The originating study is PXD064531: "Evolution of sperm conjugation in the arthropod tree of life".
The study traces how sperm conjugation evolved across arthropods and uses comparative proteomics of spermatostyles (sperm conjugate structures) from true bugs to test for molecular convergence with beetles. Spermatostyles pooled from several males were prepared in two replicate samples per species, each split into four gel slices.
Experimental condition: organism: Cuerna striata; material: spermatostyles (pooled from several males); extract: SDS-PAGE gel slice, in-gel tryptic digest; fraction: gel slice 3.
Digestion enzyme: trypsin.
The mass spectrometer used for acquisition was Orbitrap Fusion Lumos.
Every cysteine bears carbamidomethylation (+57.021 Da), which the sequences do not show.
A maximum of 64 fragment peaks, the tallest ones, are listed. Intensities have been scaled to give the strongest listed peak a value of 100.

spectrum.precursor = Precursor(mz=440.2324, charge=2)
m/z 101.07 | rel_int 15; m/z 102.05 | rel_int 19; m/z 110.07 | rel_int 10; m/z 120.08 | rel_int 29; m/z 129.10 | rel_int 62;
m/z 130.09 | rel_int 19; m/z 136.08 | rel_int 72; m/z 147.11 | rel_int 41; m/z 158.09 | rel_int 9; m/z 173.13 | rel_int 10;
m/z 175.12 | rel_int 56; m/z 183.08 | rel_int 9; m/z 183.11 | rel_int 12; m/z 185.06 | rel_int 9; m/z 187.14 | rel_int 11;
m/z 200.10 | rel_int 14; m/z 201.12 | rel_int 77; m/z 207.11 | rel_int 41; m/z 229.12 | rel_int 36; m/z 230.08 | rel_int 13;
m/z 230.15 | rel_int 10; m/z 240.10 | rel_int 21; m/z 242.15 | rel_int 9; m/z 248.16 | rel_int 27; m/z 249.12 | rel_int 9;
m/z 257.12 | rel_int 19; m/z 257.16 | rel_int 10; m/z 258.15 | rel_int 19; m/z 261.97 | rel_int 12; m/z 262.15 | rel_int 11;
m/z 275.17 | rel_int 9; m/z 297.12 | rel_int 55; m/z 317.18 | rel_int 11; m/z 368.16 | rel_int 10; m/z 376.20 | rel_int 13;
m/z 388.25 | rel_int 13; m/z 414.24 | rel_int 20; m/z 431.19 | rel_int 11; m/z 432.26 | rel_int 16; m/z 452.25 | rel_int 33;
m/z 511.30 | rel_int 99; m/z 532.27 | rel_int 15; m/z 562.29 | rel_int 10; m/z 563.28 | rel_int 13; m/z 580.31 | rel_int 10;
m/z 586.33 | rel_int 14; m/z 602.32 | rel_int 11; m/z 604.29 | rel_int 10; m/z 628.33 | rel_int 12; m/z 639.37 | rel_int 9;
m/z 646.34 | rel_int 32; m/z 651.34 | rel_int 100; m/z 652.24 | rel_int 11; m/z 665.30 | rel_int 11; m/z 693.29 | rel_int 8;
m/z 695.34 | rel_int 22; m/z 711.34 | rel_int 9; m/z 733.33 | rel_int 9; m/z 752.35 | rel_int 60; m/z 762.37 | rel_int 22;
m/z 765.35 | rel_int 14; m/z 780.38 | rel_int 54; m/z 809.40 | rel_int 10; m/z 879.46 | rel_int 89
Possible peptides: {"VEAQGFTK": "very high, 99%"}
Modified residues: none
Formula: C39H62N10O13
Calculated monoisotopic mass: 878.4498 Da
Intensity explained: 45%
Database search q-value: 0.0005
From protein: Uncharacterized protein (g.30819, A0A1B6GB43)
Position in protein: 175-182
Order taken from the database: G5-F6
What each peak is: Imm-Q = 101.07, Imm-E = 102.05, Imm-F = 120.08, y_1-H2O = 129.10, y_1-NH3 = 130.09, y_1 = 147.11, a_2 = 201.12, b_2 = 229.12, y_2-H2O = 230.15, y_2 = 248.16, internal AQG = 257.12, y_6-H2O 2+ = 317.18, y_4 = 452.25, y_5-H2O = 562.29, y_5-NH3 = 563.28, y_5 = 580.31, y_6 = 651.34, y_7-H2O = 762.37, y_7 = 780.38, prec = 879.46